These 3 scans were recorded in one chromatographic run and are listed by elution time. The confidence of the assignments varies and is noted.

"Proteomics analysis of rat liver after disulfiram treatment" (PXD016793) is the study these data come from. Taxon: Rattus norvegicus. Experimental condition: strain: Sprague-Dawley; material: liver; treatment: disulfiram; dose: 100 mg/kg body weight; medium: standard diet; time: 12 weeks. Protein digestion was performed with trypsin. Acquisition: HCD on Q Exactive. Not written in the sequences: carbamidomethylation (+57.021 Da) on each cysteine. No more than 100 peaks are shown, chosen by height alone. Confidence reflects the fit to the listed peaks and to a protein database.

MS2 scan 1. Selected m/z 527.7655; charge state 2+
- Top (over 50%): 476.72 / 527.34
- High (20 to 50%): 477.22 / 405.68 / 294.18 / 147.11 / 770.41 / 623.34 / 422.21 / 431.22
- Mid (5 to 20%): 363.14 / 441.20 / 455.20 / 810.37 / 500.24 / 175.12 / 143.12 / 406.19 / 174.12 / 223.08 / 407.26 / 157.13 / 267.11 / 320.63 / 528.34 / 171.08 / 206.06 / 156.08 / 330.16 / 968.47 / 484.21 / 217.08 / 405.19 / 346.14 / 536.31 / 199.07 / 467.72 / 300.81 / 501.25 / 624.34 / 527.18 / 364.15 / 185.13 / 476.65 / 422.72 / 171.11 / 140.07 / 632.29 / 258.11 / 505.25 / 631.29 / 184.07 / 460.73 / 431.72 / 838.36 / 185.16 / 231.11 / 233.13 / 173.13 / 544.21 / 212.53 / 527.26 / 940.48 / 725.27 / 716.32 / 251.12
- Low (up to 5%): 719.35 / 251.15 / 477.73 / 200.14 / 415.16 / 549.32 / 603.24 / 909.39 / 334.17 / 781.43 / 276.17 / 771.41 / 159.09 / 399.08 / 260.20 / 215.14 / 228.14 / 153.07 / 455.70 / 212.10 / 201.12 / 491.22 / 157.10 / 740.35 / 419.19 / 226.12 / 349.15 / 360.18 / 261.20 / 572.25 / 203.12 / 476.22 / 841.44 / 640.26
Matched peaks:
m/z 147.11: y1 +K
m/z 294.18: y2 +F
m/z 407.26: y3 +L
m/z 536.31: y4 +E
m/z 623.34: y5 +S
m/z 770.41: y6 +F
m/z 940.48: y8 +S(-h2o)T
m/z 184.07: b2 +NS(-h2o)
m/z 276.17: y2-H2O
m/z 267.11: b3-H2O
m/z 415.16: b4-NH3
m/z 156.08: a2
m/z 330.16: SEL internal
m/z 346.14: FSE-H2O internal
m/z 364.15: FSE internal
m/z 624.34: y5 M+1
m/z 771.41: y6 M+1
Putative peptide: NS(-h2o)TFSELFK (0.55); or NST(-h2o)FSELFK (0.35)

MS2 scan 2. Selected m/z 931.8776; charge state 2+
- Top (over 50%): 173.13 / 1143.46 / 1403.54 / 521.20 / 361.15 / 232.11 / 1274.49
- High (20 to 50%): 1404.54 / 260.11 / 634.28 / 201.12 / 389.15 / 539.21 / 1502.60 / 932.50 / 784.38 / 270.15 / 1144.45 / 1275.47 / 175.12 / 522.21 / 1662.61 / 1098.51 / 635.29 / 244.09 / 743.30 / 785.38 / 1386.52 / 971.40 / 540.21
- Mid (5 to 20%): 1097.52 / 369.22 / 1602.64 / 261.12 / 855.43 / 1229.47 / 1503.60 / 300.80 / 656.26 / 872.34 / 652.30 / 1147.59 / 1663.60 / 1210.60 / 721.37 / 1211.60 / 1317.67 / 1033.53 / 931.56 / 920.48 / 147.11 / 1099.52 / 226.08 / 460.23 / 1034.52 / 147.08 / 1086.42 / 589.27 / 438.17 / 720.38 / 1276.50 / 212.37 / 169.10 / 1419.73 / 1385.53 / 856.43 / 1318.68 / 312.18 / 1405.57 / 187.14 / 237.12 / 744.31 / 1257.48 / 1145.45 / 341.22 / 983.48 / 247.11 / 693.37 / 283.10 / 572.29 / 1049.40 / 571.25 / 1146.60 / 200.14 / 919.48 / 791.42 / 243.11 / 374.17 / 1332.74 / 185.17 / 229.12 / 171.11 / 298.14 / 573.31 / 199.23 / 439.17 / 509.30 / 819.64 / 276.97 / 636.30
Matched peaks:
m/z 147.08: y1 +Q
m/z 261.12: y2 +N
m/z 656.26: y5 +PFE(na)
m/z 743.30: y6 +S
m/z 872.34: y7 +E
m/z 971.40: y8 +V
m/z 1086.42: y9 +D
m/z 1143.46: y10 +G
m/z 1274.49: y11 +M
m/z 1403.54: y12 +E
m/z 1502.60: y13 +V
m/z 1662.61: y14 +C
m/z 201.12: b2 +TV
m/z 361.15: b3 +C
m/z 460.23: b4 +V
m/z 589.27: b5 +E
m/z 1602.64: b14
m/z 243.11: y2-H2O
m/z 244.09: y2-NH3
m/z 1257.48: y11-NH3
m/z 1385.53: y12-H2O
m/z 1386.52: y12-NH3
m/z 571.25: b5-H2O
m/z 173.13: a2
m/z 229.12: VE internal
m/z 232.11: VC-CO internal
m/z 260.11: VC internal
m/z 389.15: CVE internal
m/z 744.31: y6 M+1
m/z 1144.45: y10 M+1
m/z 1145.45: y10 M+2
m/z 1404.54: y12 M+1
m/z 1503.60: y13 M+1
Putative peptide: TVCVEMGDVESPFENQ with a sodium ion in place of a proton (+21.982 Da); the site is not settled (0.90)

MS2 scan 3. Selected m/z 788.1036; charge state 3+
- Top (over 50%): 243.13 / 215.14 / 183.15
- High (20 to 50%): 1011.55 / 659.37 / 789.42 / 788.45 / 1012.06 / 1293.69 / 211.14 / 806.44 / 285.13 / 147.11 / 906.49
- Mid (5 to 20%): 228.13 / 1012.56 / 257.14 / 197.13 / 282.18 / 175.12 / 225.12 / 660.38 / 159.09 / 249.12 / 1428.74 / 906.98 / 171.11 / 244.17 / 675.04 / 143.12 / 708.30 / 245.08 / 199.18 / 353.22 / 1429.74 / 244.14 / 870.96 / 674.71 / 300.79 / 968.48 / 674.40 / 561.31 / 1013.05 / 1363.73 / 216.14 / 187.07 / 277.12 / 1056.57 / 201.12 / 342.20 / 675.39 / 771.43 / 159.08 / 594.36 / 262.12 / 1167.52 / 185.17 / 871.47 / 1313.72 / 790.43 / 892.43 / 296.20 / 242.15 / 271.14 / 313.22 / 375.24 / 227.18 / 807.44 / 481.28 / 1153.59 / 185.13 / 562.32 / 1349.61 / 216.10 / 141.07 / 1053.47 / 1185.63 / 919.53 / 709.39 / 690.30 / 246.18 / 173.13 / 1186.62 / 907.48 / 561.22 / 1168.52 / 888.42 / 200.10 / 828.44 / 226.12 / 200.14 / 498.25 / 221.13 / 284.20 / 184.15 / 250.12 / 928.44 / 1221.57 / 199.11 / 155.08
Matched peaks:
m/z 175.12: y1 +R
m/z 674.40: y11^2
m/z 1011.55: y16^2
m/z 171.11: b2 +IG
m/z 228.13: b3 +G
m/z 771.43: b14^2
m/z 143.12: a2
m/z 200.14: a3
m/z 1012.06: y16^2 M+1
m/z 1012.56: y16^2 M+2
Putative peptide: IGGLFIYNHKGEVLIS(fo)RVYR (0.35); or GLAVSGKPGHLAMSKRNPSWLR (0.20); or other (0.45)